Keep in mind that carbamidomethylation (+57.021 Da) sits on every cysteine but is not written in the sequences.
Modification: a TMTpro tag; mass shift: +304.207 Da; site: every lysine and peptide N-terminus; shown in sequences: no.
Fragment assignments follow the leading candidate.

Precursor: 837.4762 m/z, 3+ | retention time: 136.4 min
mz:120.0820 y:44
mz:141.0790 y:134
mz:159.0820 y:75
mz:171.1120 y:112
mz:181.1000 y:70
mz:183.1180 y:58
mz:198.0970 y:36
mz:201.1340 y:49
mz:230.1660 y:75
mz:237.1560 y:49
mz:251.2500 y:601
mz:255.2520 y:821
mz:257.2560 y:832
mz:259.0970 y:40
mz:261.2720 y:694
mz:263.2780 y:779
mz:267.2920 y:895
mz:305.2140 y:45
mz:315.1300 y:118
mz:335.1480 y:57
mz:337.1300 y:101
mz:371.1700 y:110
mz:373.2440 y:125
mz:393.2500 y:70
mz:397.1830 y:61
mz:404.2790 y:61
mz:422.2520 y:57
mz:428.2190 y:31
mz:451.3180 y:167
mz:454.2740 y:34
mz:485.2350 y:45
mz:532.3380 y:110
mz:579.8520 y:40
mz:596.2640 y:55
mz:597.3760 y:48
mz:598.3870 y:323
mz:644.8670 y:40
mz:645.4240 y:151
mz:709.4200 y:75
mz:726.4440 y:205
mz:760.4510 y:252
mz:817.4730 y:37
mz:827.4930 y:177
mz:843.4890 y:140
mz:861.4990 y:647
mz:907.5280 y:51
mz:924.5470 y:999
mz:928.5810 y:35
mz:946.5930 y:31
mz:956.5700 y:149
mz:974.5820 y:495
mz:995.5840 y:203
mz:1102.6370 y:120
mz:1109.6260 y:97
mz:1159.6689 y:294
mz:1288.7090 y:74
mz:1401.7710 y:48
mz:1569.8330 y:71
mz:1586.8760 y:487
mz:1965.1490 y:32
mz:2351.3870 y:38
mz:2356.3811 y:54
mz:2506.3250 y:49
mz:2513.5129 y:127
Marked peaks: 451.3180 is y1+ +K, 598.3870 is y2+ +F, 726.4440 is y3+ +Q, 827.4930 is y4+ +T, 924.5470 is y5+ +P, 995.5840 is y6+ +A, 1109.6260 is y7+ +N, 404.2790 is b1+ +V, 532.3380 is b2+ +Q, 645.4240 is b3+ +L, 760.4510 is b4+ +D, 861.4990 is b5+ +T, 974.5820 is b6+ +I, 1102.6370 is b7+ +Q, 1159.6689 is b8+ +G, 1288.7090 is b9+ +E, 1401.7710 is b10+ +L, 1586.8760 is b12+ +NA, 709.4200 is y3-NH3+, 907.5280 is y5-NH3+, 843.4890 is b5-H2O+, 956.5700 is b6-H2O+, 1569.8330 is b12-NH3+, 946.5930 is a6+, 315.1300 is int. QGE, 120.0820 is imm. F, 305.2140 is whole tag
Shortlist:
1) VQLDTIQGELNAPTQFK | 0.99
Modifications: only the fixed ones
Precursor mass error: +1.2 ppm
Neutral mass: 2509.407 Da
Order not shown by the fragments: none

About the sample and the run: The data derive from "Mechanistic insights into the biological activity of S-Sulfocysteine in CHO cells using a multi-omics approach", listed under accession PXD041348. The sample was taken from Cricetulus griseus. Sample details: run type: fraction series; strain: CHO-K1 GS; material: cells; extract: tryptic peptides, high pH reversed-phase fraction; fraction: fraction 3. Proteins were subjected to digestion with trypsin. Spectrometer: timsTOF Pro.